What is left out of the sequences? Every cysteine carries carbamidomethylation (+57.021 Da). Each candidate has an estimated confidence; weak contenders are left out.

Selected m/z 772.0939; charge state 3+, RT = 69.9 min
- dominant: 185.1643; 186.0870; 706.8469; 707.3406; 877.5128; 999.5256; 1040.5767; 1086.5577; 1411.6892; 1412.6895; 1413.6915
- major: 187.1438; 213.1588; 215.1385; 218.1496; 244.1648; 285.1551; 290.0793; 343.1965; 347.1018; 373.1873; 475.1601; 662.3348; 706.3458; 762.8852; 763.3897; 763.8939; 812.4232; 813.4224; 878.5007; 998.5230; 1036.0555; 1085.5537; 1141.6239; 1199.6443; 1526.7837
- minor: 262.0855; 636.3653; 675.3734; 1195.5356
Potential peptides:
* LRELPLTADALTFAEVSKDPK	60%
Observed mass: 2313.260 Da
Annotation: b8-NH3 at 877.5128, y2 at 244.1648, b19++ at 1036.0555

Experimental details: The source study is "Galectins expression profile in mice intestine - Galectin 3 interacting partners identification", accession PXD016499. Species sampled: Mus musculus. Conditions of this sample: strain: C57BL/6; material: jejunum enterocytes. Peptides were produced with trypsin as the protease. Frag. method: HCD.